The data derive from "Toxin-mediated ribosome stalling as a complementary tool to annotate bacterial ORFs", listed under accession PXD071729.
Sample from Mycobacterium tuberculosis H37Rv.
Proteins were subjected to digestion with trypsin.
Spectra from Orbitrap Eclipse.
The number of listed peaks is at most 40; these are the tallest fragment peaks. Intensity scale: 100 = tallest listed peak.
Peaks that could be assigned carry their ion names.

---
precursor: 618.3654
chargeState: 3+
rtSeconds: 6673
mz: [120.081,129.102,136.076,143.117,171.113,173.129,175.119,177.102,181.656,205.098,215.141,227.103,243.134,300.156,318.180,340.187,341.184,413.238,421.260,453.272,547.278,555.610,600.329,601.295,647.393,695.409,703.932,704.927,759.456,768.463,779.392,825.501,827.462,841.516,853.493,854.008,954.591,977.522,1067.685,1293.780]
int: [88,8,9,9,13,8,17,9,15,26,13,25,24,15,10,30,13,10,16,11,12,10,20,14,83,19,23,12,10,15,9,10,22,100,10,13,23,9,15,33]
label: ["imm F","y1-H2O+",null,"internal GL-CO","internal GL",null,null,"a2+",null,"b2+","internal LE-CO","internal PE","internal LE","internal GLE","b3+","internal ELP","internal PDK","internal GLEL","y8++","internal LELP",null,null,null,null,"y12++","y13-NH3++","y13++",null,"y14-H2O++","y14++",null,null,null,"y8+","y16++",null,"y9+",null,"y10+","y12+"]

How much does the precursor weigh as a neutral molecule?
In daltons, 1852.074, from (m/z − 1.00728) × 3.

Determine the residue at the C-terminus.
That is lysine (K).

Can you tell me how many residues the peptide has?
17 residues.

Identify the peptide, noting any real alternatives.
FGLELPELLPDKLAGIK [very high]

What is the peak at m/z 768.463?
The peak at m/z 768.463 comes from y14++, that is, the last 14 residues (ELPELLPDKLAGIK), charge 2+.

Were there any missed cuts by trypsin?
The count is 1, after K12.

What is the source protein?
Multifunctional 2-oxoglutarate metabolism enzyme (kgd, P9WIS5), residues 1184 to 1200.

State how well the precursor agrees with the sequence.
Compared with the calculated m/z (618.3643), the error amounts to +1.8 ppm.